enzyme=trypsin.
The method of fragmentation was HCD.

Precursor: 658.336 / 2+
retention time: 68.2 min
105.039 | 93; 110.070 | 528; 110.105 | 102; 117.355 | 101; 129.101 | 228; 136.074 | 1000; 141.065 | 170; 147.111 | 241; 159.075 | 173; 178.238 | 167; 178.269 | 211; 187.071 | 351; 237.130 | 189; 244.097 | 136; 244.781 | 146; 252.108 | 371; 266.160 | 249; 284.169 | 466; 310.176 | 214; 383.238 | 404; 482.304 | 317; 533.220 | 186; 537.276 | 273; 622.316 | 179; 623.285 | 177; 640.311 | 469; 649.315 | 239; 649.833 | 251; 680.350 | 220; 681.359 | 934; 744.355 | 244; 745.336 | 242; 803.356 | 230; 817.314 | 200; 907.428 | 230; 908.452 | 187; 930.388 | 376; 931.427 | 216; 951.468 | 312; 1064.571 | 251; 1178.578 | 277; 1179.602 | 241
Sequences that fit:
1) HNIEELGNVYK [firm]
Modifications: none
Chemical formula: C58H90N16O19
Theoretical neutral mass: 1314.6568 Da
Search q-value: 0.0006
Peak assignments:
110.070	imm H
129.101	y1-H2O+
136.074	imm Y
147.111	y1+
252.108	b2+
310.176	y2+
623.285	b5+
649.833	prec-NH3++
907.428	b8+
951.468	y8+
1064.571	y9+